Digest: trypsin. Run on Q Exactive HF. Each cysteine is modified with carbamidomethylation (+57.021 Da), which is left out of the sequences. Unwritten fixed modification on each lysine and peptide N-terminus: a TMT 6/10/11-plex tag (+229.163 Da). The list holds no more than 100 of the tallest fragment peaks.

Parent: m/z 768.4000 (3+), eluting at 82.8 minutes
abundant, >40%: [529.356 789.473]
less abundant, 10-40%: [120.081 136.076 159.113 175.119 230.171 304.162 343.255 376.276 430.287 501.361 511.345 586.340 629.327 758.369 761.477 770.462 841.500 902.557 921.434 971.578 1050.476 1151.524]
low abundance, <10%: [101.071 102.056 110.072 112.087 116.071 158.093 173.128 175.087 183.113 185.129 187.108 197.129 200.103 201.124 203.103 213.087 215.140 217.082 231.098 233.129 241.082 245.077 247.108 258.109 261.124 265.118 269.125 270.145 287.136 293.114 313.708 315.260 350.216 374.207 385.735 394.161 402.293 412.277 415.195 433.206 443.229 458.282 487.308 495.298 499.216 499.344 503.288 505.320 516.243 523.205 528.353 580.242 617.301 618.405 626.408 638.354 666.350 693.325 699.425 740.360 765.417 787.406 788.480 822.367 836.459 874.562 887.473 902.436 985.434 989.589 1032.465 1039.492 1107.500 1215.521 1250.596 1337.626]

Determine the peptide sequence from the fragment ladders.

The 3+ precursor ion, m/z 768.4000, has neutral mass 2302.178 Da.

From the C-terminus, the y series, with water plus one proton (19.018) as its origin:
y1 175.119: +156.101 = R
y2 304.162: +129.043 = E
y3 433.206: +129.044 = E
y4 580.242: +147.036 = M(+15.99)
y5 693.325: +113.083 = L/I
y6 822.367: +129.042 = E
y7 985.434: +163.067 = Y
y9 1215.521: +230.087 = possibly E + T
From: last y ion; to: whole peptide (MH+); difference: 1087.66 = a gap, left open

b ladder, read from the N-terminal end, beginning with a proton (1.007):
b1 343.255: +342.248 = L/I with the terminal +229.16
b2 430.287: +87.032 = S
b3 529.356: +99.069 = V
b4 626.408: +97.052 = P
b5 789.473: +163.065 = Y
b6 902.557: +113.084 = L/I
b7 989.589: +87.032 = S

Given the precursor mass, the b ion at 989.589 and the y ion at 1215.521 break bonds that are 99.08 apart: V

Sequence with mass gaps: LSVPYLSV[gap 230.087]YELM(+15.99)EER. Any L could be I.

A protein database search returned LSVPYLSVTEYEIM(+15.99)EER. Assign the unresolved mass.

- TE: calculated 230.090, observed 230.087
Whole peptide: calculated 2302.161 Da, measured 2302.178.

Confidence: 0.99
Interpreted peaks: 102.056: Imm-E; 112.087: Imm-R-NH3; 136.076: Imm-Y; 158.093: y1-NH3; 159.113: int(SV-CO); 173.128: int(LS-CO); 175.119: y1; 183.113: int(LS-H2O); 187.108: int(SV); 197.129: int(VP); 201.124: int(LS); 203.103: int(TE-CO); 213.087: int(TE-H2O); 230.171: intact tag; 231.098: int(TE); 233.129: int(PY-CO); 261.124: int(PY); 265.118: int(EY-CO); 287.136: y2-NH3; 293.114: int(EY); 304.162: y2; 315.260: a1; 343.255: b1; 374.207: int(PYL); 394.161: int(TEY); 402.293: a2; 412.277: b2-H2O; 415.195: y3-H2O; 430.287: b2; 433.206: y3; 501.361: a3; 511.345: b3-H2O; 516.243: y4-CH4SO; 523.205: int(TEYE); 529.356: b3; 580.242: y4; 626.408: b4; 629.327: y5-CH4SO; 693.325: y5; 758.369: y6-CH4SO; 761.477: a5; 789.473: b5; 822.367: y6; 874.562: a6; 902.557: b6; 921.434: y7-CH4SO; 971.578: b7-H2O; 985.434: y7; 989.589: b7; 1050.476: y8-CH4SO; 1151.524: y9-CH4SO; 1215.521: y9; 1250.596: y10-CH4SO; 1337.626: y11-CH4SO